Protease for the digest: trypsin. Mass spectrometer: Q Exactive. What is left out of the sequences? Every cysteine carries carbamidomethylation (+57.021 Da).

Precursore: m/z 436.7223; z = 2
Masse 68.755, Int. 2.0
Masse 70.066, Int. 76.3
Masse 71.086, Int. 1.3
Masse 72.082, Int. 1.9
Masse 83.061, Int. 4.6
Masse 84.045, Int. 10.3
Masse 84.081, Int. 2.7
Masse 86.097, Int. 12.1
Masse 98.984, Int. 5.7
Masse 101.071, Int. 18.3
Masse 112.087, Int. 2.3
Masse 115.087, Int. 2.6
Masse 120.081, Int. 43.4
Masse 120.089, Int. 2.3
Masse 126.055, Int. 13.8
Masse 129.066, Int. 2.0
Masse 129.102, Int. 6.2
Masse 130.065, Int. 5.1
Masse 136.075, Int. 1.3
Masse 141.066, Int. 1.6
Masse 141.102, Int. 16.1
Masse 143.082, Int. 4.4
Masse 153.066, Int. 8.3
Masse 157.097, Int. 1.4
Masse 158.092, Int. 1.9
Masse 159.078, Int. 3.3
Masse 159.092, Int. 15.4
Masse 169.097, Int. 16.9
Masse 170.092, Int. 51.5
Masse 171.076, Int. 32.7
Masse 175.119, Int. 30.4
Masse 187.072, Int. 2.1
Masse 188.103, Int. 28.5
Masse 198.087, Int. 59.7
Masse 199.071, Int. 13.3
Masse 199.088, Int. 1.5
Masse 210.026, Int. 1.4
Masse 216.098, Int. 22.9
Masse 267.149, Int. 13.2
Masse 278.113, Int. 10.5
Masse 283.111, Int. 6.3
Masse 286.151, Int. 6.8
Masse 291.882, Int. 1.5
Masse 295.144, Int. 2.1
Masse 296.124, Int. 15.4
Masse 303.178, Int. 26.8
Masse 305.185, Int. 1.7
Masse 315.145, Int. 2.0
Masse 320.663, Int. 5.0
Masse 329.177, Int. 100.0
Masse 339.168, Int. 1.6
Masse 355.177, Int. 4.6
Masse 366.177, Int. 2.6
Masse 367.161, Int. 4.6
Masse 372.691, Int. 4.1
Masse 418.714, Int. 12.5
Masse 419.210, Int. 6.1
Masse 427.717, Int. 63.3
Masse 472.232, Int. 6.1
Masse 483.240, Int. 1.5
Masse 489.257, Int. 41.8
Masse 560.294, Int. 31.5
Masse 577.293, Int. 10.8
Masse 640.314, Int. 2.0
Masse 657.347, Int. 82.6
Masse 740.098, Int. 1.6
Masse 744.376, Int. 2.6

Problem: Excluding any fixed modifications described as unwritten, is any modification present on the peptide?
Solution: No.

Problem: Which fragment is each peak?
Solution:
* 70.066 = imm. P
* 84.045 = imm. Q-NH3
* 101.071 = a_1
* 112.087 = imm. R-NH3
* 141.102 = internal PA-CO
* 158.092 = y_1-NH3
* 159.092 = imm. W
* 169.097 = internal PA
* 175.119 = y_1
* 188.103 = a_2
* 198.087 = b_2-H2O
* 199.071 = b_2-NH3
* 199.088 = b_2-H2O M+1
* 216.098 = b_2
* 286.151 = y_2-NH3
* 295.144 = b_3-H2O
* 296.124 = b_3-NH3
* 303.178 = y_2
* 315.145 = internal WQ
* 320.663 = y_5-NH3 2+
* 329.177 = y_5 2+
* 355.177 = internal PAW
* 366.177 = b_4-H2O
* 367.161 = b_4-NH3
* 372.691 = y_6 2+
* 427.717 = precursor-H2O 2+
* 472.232 = y_3-NH3
* 489.257 = y_3
* 560.294 = y_4
* 640.314 = y_5-NH3
* 657.347 = y_5
* 744.376 = y_6

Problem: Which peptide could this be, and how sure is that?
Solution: QSPAWQR
Confidence: almost certain, 99%
Next best: none

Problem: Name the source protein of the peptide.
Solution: Pyochelin synthetase PchF (pchF, Q9HWG4), residues 246 to 252.